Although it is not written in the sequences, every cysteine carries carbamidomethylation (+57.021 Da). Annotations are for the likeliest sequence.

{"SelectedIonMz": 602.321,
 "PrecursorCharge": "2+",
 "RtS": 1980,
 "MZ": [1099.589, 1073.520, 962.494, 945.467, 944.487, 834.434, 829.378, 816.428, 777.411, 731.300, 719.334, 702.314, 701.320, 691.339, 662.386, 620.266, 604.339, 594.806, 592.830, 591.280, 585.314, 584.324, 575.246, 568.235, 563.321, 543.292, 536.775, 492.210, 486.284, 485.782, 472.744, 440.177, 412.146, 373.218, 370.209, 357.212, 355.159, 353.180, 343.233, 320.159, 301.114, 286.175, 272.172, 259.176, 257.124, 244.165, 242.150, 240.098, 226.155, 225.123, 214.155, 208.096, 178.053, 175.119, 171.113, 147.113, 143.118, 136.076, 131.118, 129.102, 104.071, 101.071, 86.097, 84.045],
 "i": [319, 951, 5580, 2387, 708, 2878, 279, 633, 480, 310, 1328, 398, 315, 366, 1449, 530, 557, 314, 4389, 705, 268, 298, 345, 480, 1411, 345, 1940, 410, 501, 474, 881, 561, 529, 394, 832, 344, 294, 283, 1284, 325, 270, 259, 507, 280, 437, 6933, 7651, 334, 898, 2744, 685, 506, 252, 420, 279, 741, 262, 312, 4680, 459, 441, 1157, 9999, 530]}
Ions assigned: 147.11 y1 +K, 244.17 y2 +P, 343.23 y3 +V, 563.32 y5 +GY, 662.39 y6 +V, 777.41 y7 +D, 834.43 y8 +G, 962.49 y9 +Q, 242.15 b2 +LQ, 370.21 b3 +Q, 129.10 y1-H2O, 226.16 y2-H2O, 816.43 y8-H2O, 944.49 y9-H2O, 945.47 y9-NH3, 472.74 y9-H2O^2+, 1073.52 y10-NH3, 536.78 y10-H2O^2+, 225.12 b2-NH3, 353.18 b3-NH3, 214.16 a2, 257.12 QQ internal, 301.11 QGD internal, 320.16 VGY internal, 84.05 imm. Q-NH3, 86.10 imm. L/I, 101.07 imm. Q, 136.08 imm. Y
Proposed sequence: LQQGDVGYVPK
ID confidence: 99%
Mods: none | Theoretical neutral mass: 1202.6295 Da | Backbone bonds with an ion: 8 of 10 | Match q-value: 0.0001 | Protein's organism: Synechocystis sp. | Measured neutral mass: 1202.627 Da | Order not shown by the fragments: L1-Q2, G7-Y8

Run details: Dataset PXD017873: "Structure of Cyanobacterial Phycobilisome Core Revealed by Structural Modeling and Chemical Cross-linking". The sample originates from Synechocystis sp. PCC 6803 substr. GT-S. Phycobilisome core was cross-linked with BS3-H12/D12 (10-, 50- or 100-fold excess), quenched with Tris, desalted and acetone precipitated. It was reduced with TCEP, alkylated with iodoacetamide and digested with Lys-C and trypsin, then analysed by LC-MS/MS on a Q Exactive HF. Recorded for this sample: treatment: BS3 chemical cross-linking. Digestion of the proteins employed trypsin. Acquisition was done on Q Exactive HF.